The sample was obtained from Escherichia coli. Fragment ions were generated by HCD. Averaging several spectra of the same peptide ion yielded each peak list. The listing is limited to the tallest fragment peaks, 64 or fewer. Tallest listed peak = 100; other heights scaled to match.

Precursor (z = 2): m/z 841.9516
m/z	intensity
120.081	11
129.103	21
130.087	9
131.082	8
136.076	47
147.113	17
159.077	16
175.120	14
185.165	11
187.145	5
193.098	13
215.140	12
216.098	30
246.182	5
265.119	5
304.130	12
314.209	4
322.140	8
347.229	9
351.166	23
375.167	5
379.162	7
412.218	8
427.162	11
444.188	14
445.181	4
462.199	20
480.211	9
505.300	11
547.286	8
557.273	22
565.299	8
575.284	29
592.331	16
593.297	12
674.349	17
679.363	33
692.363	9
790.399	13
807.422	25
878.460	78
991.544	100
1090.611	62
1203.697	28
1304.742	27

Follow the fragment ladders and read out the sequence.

Precursor at m/z 841.9516 and 2+, hence neutral mass 1681.889 Da.

y series, reading in from the C-terminus, initial value water plus a proton (19.018):
y1 147.113: +128.095 = K
y2 246.182: +99.069 = V
y3 347.229: +101.047 = T
y5 505.300: +158.071 = perhaps A + S, or G + T (order unknown)
y6 592.331: +87.031 = S
y7 679.363: +87.032 = S
y8 807.422: +128.059 = Q
y9 878.460: +71.038 = A
y10 991.544: +113.084 = L/I
y11 1090.611: +99.067 = V
y12 1203.697: +113.086 = L/I
y13 1304.742: +101.045 = T
Between the last y ion and the whole peptide (MH+): 378.15 = a gap of unknown composition

In the b series, reading runs from the N-terminus and begins at a proton (1.007):
b2 159.077: +158.070 = perhaps A + S, or G + T (order unknown)
b3 216.098: +57.021 = G
b4 379.162: +163.064 = Y
b5 480.211: +101.049 = T
b6 593.297: +113.086 = L/I
b7 692.363: +99.066 = V

What the steps support is (158.070 Da)GYTLVLAQSS(158.071 Da)TVK; they leave the rest open. Leu and Ile weigh the same, so both are written L.

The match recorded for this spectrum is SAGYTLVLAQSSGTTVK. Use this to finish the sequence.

SA weighs 158.069, for the gap of 158.070.
GT weighs 158.069, for the gap of 158.071.
Whole peptide: calculated 1681.889 Da, measured 1681.889.

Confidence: high, 99%
Explained peaks: y1-H2O at 129.103; y1-NH3 at 130.087; a2 at 131.082; imm Y at 136.076; y1 at 147.113; b2 at 159.077; TL-CO internal at 187.145; TL internal at 215.140; b3 at 216.098; y2 at 246.182; YT internal at 265.119; GYT-H2O internal at 304.130; TLV internal at 314.209; GYT internal at 322.140; y3 at 347.229; a4 at 351.166; b4 at 379.162; b5-H2O at 462.199; b5 at 480.211; y5 at 505.300; a6 at 565.299; b6-H2O at 575.284; y6 at 592.331; b6 at 593.297; b7-H2O at 674.349; y7 at 679.363; b7 at 692.363; y8-NH3 at 790.399; y8 at 807.422; y9 at 878.460; y10 at 991.544; y11 at 1090.611; y12 at 1203.697; y13 at 1304.742